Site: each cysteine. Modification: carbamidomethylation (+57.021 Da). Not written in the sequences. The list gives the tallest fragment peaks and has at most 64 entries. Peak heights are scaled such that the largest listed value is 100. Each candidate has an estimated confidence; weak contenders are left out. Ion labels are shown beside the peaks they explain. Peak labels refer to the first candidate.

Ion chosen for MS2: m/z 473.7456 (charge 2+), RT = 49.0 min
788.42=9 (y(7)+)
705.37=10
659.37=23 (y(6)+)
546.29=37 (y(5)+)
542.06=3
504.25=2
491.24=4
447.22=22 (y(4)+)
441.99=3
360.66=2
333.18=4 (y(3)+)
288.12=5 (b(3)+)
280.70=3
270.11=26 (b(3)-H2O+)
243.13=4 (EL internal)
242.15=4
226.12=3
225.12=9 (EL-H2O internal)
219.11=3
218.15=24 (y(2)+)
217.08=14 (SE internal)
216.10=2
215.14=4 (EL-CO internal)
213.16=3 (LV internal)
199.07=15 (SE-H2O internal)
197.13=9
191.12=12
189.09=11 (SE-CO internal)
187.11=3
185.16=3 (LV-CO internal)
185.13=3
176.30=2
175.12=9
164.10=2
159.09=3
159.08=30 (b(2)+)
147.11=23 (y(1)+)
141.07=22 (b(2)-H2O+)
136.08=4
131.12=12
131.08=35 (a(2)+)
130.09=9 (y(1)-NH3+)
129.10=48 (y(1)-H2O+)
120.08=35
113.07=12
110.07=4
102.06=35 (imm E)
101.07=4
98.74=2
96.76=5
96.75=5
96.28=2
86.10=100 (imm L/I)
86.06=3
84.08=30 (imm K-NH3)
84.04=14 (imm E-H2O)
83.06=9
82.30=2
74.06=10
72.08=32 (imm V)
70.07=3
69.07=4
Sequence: ASELVNDAK
Probability correct: 99%
Calculated mass: 945.4767 Da | Precursor error: -0.1 ppm | Intensity explained: 75% | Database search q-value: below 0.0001 | Measured neutral mass: 945.477 Da | Residues whose order the peaks leave open: A1-S2

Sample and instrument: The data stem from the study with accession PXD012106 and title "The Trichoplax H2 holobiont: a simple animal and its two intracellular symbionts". Derived from Trichoplax sp. H2. Sample conditions: material: whole animals. Digestion protease: trypsin. Run on Q Exactive, fragmented with HCD.